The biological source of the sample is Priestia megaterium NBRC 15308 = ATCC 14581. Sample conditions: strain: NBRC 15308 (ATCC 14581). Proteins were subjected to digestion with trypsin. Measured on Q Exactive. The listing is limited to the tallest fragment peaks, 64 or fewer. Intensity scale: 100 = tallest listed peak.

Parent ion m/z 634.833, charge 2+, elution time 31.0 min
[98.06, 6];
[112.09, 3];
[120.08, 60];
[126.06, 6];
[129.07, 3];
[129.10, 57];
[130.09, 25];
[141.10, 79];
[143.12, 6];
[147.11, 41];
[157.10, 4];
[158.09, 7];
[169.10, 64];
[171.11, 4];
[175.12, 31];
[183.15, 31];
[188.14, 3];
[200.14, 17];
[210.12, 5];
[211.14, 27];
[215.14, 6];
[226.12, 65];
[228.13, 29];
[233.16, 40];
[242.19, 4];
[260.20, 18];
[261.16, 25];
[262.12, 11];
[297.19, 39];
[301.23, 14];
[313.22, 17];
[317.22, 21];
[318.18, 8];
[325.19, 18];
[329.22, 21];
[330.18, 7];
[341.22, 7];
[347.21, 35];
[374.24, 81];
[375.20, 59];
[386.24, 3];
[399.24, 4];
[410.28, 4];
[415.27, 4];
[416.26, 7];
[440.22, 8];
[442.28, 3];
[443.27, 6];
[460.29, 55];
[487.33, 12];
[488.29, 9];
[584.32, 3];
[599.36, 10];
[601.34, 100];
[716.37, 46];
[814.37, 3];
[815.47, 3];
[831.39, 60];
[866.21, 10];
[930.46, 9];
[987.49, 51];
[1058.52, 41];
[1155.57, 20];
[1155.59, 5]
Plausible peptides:
1. IPAGVDDGQQLR	99%
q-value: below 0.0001; From protein: Chaperone protein DnaJ (dnaJ, A0A0B6AMM7); Protein positions: 221-232; Species: Priestia megaterium; Measured neutral mass: 1267.651 Da
Fragment assignments: R-NH3 immonium (112.09) | y1-NH3 (158.09) | y1 (175.12) | a2 (183.15) | b2 (211.14) | PAG internal (226.12) | AGV internal (228.13) | PAGV internal (325.19) | y3-NH3 (399.24) | y3 (416.26) | PAGVD internal (440.22) | y5-NH3 (584.32) | y5 (601.34) | y6 (716.37) | y7-NH3 (814.37) | y7 (831.39) | y8 (930.46) | y9 (987.49) | y10 (1058.52) | y11 (1155.57)